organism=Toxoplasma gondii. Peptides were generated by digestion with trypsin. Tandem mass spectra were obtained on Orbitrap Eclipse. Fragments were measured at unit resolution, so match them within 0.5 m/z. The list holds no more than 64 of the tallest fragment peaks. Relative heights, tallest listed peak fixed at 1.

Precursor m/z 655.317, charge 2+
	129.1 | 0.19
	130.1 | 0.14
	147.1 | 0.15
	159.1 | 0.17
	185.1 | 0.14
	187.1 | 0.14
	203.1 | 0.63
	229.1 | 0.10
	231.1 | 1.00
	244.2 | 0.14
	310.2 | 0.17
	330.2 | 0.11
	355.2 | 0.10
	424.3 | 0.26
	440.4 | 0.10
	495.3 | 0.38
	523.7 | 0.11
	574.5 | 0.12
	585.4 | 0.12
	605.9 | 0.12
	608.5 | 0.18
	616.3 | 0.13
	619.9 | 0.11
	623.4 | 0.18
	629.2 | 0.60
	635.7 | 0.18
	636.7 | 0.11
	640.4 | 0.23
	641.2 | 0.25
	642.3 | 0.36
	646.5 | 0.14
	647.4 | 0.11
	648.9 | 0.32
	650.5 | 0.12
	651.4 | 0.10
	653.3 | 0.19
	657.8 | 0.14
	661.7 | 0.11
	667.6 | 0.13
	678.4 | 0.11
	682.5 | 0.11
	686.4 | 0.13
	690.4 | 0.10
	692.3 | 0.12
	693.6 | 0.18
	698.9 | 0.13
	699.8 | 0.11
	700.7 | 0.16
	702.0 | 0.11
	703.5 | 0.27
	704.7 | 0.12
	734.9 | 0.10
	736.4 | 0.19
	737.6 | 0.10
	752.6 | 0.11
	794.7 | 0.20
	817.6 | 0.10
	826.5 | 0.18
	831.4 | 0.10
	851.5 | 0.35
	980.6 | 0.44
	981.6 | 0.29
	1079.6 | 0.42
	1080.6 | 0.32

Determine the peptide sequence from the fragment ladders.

Precursor m/z = 655.317, charge = 2+, neutral mass = 1308.619 Da.

Here is the y series, read from the C-terminus and starting from water plus a proton (19.018):
y1 147.1: +128.1 = K/Q
y2 310.2: +163.1 = Y
y3 424.3: +114.1 = N
y4 495.3: +71.0 = A
y5 608.5: +113.2 = L/I
y6 736.4: +127.9 = K/Q
y7 851.5: +115.1 = D
y8 980.6: +129.1 = E
y9 1079.6: +99.0 = V
Interval from the last y ion to the full peptide (MH+): 230.0 = a gap consistent with D + D, or E + T, or M + V

b fragments, read from the N-terminus, starting with one proton (1.007):
b2 231.1: +230.1 = a gap consistent with D + D, or E + T, or M + V
b3 330.2: +99.1 = V

Result: <230.1>VED(K/Q)LANY(K/Q), incomplete where a mass is shown. Any L could be I.

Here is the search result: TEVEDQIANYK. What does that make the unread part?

230.1 Da is TE, whose residues add up to 230.090.
Whole peptide: calculated 1308.620 Da, measured 1308.619.

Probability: 99%
Fragment matches: 129.1 -> y_1-H2O | 147.1 -> y_1 | 203.1 -> a_2 | 231.1 -> b_2 | 310.2 -> y_2 | 330.2 -> b_3 | 424.3 -> y_3 | 495.3 -> y_4 | 608.5 -> y_5 | 646.5 -> precursor-H2O++ | 736.4 -> y_6 | 737.6 -> y_6 isotope | 851.5 -> y_7 | 980.6 -> y_8 | 981.6 -> y_8 isotope | 1079.6 -> y_9 | 1080.6 -> y_9 isotope